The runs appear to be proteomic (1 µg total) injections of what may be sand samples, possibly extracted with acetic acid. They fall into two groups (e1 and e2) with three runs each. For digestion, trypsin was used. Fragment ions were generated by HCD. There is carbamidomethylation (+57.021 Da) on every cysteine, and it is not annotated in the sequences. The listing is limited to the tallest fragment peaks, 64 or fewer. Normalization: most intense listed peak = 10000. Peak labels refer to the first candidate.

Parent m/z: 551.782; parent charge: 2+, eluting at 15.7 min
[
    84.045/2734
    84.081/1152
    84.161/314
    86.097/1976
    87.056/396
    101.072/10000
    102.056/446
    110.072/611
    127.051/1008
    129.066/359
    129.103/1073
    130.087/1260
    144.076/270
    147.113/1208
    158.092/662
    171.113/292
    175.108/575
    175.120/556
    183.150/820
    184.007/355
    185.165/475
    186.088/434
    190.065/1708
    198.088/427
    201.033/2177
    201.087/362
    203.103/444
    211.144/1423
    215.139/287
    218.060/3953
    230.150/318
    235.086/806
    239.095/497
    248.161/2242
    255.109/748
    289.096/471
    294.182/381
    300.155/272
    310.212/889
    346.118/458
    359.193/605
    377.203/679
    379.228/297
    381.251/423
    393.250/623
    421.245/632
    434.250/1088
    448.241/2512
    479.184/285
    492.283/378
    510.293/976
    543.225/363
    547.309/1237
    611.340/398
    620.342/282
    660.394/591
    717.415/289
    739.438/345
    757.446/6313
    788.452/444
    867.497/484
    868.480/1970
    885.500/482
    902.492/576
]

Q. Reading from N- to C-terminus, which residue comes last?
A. The residue is lysine (K).

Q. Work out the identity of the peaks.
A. 147.113 is y(1) +K; 248.161 is y(2) +T; 377.203 is y(3) +E; 448.241 is y(4) +A; 547.309 is y(5) +V; 660.394 is y(6) +L; 757.446 is y(7) +P; 379.228 is y(7) 2+; 885.500 is y(8) +Q; 218.060 is b(2) +GC; 346.118 is b(3) +Q; 129.103 is y(1)-H2O; 130.087 is y(1)-NH3; 230.150 is y(2)-H2O; 359.193 is y(3)-H2O; 739.438 is y(7)-H2O; 867.497 is y(8)-H2O; 868.480 is y(8)-NH3; 434.250 is y(8)-H2O 2+; 190.065 is a(2); 171.113 is int(VA); 183.150 is int(PL-CO); 201.087 is int(AE); 211.144 is int(PL); 289.096 is int(CQ); 300.155 is int(VAE); 310.212 is int(PLV); 381.251 is int(PLVA); 510.293 is int(PLVAE); 611.340 is int(PLVAET); 84.045 is imm(E-H2O); 84.081 is imm(K-NH3); 86.097 is imm(L/I); 101.072 is imm(Q); 102.056 is imm(E)

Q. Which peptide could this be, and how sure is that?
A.
- GCQPLVAETK 0.99

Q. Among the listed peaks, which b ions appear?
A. b2 and b3.

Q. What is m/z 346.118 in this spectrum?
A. mz=346.118; ion=b(3); description=the first 3 residues (GCQ), charge 1+

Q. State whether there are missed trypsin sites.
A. None present.